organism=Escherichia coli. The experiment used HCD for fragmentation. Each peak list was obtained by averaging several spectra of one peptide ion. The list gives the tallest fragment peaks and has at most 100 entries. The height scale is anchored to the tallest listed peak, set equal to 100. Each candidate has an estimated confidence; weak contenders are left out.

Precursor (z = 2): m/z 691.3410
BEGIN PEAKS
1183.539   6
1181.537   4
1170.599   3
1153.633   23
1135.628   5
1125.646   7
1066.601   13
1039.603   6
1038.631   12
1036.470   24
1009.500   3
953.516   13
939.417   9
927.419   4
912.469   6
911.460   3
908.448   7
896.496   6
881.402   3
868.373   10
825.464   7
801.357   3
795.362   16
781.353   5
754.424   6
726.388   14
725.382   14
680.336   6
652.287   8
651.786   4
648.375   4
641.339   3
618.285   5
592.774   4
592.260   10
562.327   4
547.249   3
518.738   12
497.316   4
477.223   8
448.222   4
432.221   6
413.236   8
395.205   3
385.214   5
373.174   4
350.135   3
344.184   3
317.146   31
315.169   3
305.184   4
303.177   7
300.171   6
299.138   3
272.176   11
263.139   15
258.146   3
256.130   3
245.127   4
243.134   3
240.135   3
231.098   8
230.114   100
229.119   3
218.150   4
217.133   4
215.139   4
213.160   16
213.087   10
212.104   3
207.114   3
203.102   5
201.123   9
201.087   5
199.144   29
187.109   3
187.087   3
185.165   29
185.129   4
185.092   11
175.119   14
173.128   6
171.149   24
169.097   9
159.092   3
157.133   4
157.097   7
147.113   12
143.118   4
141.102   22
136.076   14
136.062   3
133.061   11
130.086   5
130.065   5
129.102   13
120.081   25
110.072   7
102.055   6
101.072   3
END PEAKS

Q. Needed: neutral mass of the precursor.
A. Using (m/z − 1.00728) × 2, the mass is 1380.667 Da.

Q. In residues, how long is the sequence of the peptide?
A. Residues: 12.

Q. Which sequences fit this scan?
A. VVFPASYADEQR
Certainty: 0.99

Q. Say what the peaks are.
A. 101.07 (Q immonium) | 102.06 (E immonium) | 120.08 (F immonium) | 136.08 (Y immonium) | 171.15 (a2) | 175.12 (y1) | 199.14 (b2) | 256.13 (int PAS) | 303.18 (y2) | 350.14 (int YAD) | 432.22 (y3) | 518.74 (y9++) | 547.25 (y4) | 618.29 (y5) | 781.35 (y6) | 868.37 (y7) | 939.42 (y8) | 1036.47 (y9) | 1183.54 (y10)

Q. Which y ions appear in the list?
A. y1, y2, y3, y4, y5, y6, y7, y8, y9 and y10.

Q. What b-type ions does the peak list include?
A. b2.